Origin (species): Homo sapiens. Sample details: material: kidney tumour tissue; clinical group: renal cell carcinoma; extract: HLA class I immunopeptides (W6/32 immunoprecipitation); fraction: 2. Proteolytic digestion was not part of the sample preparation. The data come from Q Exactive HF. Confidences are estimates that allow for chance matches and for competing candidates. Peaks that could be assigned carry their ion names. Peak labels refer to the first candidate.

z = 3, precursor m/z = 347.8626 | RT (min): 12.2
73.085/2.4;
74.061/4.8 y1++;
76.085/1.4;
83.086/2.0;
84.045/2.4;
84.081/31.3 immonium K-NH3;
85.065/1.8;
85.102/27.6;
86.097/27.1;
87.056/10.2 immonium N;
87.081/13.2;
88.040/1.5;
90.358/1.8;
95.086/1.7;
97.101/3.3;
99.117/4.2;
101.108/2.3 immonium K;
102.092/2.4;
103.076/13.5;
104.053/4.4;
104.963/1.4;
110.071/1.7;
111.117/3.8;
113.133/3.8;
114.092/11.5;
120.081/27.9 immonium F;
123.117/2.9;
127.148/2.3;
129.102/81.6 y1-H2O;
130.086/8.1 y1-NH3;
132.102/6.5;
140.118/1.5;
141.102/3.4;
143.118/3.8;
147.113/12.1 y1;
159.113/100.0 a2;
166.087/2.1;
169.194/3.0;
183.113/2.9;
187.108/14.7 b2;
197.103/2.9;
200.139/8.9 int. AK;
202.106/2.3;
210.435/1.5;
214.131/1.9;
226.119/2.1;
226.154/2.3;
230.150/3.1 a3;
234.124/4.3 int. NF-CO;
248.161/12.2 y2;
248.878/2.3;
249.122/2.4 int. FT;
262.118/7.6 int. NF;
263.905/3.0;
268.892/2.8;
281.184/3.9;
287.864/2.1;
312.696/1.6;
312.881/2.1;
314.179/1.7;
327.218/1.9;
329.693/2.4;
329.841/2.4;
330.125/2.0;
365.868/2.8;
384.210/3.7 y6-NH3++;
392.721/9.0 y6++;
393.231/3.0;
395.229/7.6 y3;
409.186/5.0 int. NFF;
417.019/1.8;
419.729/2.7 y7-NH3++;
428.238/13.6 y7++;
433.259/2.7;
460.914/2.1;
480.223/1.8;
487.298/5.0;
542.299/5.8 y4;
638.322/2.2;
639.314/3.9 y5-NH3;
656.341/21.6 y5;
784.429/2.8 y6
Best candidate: SVAKNFFTK
Probability: 0.99
Error: +0.5 ppm
Bonds covered: 7 of 8
Source protein: RalBP1-associated Eps domain-containing protein 2 (REPS2, Q8NFH8)
Residues: 304-312
Organism: Homo sapiens